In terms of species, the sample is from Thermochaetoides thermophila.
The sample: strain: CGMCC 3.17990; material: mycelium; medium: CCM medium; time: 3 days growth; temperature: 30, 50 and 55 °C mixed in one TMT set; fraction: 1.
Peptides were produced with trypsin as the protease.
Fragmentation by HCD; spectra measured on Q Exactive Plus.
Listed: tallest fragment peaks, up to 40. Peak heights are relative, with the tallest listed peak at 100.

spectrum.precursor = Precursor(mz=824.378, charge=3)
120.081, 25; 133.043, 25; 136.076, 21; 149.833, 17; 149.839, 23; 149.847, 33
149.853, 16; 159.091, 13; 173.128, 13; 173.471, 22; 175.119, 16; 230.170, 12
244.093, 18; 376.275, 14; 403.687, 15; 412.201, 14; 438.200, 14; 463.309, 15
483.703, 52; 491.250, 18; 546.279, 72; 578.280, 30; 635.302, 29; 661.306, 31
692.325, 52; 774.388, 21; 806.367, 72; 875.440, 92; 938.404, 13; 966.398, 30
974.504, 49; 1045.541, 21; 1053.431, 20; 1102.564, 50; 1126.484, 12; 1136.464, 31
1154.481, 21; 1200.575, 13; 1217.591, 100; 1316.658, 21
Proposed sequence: (tmt)-C(cam)TSGGNC(cam)STVN(deam)GAVTIDANWR at M+1 - probable, 90%
Mods: a TMT 6/10/11-plex tag on the N-terminus, carbamidomethylation on C1, carbamidomethylation on C7 and deamidation on N11; Protein: Glucanase (CTHT_0031000, G0S477); Residues: 37-57; Observed mass: 2470.112 Da (M+1 peak)
Explained peaks:
mz,ion
1217.591,y11
875.440,y7
546.279,y4
806.367,b6
692.325,b5
1102.564,y10
974.504,y8
1136.464,b9-H2O
661.306,y5
966.398,b7
578.280,b3
635.302,b4
133.043,Imm-C(cam)
1045.541,y9
1316.658,y12
774.388,y6
1154.481,b9
1053.431,b8
491.250,b2
244.093,int. N(deam)GA
175.119,y1
1200.575,y11-NH3
159.091,Imm-W
938.404,a7
1126.484,a9
230.170,intact tag